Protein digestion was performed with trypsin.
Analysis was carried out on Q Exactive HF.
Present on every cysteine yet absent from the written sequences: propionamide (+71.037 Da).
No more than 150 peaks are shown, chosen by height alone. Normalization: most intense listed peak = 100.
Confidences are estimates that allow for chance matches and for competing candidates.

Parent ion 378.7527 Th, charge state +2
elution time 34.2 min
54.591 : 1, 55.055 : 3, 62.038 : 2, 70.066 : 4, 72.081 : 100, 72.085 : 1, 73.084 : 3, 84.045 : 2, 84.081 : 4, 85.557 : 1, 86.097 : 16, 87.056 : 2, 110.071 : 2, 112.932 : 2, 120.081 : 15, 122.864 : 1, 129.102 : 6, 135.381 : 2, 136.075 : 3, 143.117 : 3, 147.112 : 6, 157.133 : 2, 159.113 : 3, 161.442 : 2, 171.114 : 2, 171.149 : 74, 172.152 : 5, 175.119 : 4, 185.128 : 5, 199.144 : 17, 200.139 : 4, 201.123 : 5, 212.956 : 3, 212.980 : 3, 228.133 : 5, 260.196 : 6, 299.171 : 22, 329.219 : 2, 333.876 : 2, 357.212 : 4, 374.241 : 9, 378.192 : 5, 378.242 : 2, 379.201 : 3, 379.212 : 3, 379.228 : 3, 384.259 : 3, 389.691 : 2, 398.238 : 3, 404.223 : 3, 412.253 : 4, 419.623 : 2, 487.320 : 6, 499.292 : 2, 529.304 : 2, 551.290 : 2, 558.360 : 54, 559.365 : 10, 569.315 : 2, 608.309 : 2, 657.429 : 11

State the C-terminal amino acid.
Lysine (K).

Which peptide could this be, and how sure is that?
  VVAINIK [99%]

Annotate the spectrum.
* 72.081 = imm V
* 73.084 = imm V 13C
* 84.081 = imm K-NH3
* 86.097 = imm L/I
* 87.056 = imm N
* 129.102 = y1-H2O
* 143.117 = int. VA-CO
* 147.112 = y1
* 157.133 = int. AI-CO
* 171.114 = int. VA
* 171.149 = a2
* 172.152 = a2 13C
* 185.128 = int. AI
* 199.144 = b2
* 200.139 = int. IN-CO
* 228.133 = int. IN
* 260.196 = y2
* 299.171 = int. AIN
* 329.219 = y6^2+
* 357.212 = y3-NH3
* 374.241 = y3
* 398.238 = int. VAIN
* 412.253 = int. AINI
* 487.320 = y4
* 558.360 = y5
* 559.365 = y5 13C
* 657.429 = y6

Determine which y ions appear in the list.
y1, y2, y3, y4, y5 and y6.

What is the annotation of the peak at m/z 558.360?
mz=558.360; ion=y5; description=the last 5 residues (AINIK), charge 1+

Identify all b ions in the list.
b2.